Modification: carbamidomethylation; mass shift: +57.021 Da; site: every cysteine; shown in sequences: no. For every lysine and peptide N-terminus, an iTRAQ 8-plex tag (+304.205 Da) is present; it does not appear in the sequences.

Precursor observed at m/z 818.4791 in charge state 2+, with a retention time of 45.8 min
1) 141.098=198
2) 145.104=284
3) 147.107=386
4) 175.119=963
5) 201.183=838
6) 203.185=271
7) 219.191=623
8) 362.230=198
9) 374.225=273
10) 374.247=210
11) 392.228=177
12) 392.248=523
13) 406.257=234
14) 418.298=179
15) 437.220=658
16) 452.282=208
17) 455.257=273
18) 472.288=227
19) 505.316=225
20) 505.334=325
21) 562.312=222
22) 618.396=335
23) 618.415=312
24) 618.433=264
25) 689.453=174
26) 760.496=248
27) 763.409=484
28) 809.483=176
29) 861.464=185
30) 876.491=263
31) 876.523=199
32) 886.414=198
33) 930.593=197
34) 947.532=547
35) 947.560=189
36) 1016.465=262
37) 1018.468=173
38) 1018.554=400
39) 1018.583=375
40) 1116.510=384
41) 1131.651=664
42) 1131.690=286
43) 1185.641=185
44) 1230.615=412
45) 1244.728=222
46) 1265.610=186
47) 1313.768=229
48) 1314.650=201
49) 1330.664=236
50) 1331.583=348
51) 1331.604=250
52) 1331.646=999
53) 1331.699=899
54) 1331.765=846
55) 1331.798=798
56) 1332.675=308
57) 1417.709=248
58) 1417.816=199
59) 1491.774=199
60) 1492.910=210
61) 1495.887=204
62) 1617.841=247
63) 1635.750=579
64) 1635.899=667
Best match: SILAAIGAYPLSR, high
Modified residues: only the fixed ones; Formula: C68[13C]7H126N19[15N]O20; Calculated mass: 1634.9662 Da; Mass error: -13.8 ppm; Matched intensity: 27%; Protein: Calcyon neuron specific vesicular protein (CALY, A0ABI7X9C3); Location: 158-170; Neutral mass: 1634.944 Da
Fragment ions: y1 at 175.119, b1 at 392.248, y4-NH3 at 455.257, y4 at 472.288, b2 at 505.334, b3 at 618.415, b4 at 689.453, b5 at 760.496, y7 at 763.409, prec-H2O++ at 809.483, y8 at 876.491, b7 at 930.593, y9 at 947.532, y10 at 1018.554, y11 at 1131.651, y12 at 1244.728

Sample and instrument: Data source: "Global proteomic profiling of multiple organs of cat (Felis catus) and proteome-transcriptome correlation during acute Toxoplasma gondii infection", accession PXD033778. The material is from Felis catus. Sample conditions: time: 7 days post-infection. Proteolysis: trypsin. Acquired on TripleTOF 5600.